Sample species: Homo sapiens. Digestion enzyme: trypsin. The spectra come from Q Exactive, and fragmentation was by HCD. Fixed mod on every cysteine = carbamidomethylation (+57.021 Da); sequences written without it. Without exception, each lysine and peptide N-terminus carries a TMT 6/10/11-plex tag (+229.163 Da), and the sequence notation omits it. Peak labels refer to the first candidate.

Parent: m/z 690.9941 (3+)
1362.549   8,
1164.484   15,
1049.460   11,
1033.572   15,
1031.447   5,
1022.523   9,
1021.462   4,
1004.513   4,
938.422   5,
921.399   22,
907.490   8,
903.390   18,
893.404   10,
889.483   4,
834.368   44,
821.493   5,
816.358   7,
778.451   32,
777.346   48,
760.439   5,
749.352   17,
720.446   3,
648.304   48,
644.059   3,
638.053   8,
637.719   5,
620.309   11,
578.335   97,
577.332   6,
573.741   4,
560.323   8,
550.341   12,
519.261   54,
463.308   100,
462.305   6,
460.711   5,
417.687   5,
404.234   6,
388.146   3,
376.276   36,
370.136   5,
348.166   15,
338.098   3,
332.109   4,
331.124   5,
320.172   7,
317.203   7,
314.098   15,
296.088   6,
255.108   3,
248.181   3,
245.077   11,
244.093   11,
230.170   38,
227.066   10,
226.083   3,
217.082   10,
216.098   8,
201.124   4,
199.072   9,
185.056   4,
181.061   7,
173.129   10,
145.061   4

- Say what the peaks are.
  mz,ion
376.276,y1+ +K
463.308,y2+ +S
578.335,y3+ +D
778.451,y5+ +SL
907.490,y6+ +E
1022.523,y7+ +D
317.203,b1+ +S
404.234,b2+ +S
519.261,b3+ +D
648.304,b4+ +E
777.346,b5+ +E
834.368,b6+ +G
921.399,b7+ +S
1049.460,b8+ +Q
1164.484,b9+ +D
560.323,y3-H2O+
760.439,y5-H2O+
889.483,y6-H2O+
1004.513,y7-H2O+
816.358,b6-H2O+
903.390,b7-H2O+
1031.447,b8-H2O+
1362.549,b11-H2O+
620.309,a4+
749.352,a5+
893.404,a7+
1021.462,a8+
145.061,GS internal
173.129,SL-CO internal
199.072,ES-H2O internal
201.124,SL internal
216.098,SQ internal
217.082,ES internal
227.066,DE-H2O internal
244.093,QD internal
245.077,DE internal
314.098,SDE-H2O internal
331.124,SQD internal
332.109,SDE internal
388.146,GSQD internal
230.170,tag ion

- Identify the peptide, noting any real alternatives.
  SSDEEGSQDESLDSK
P(correct): 0.99

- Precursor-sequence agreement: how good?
  Theoretical m/z 690.9954; mass error -1.8 ppm.

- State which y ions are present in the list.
  y1, y2, y3, y5, y6 and y7.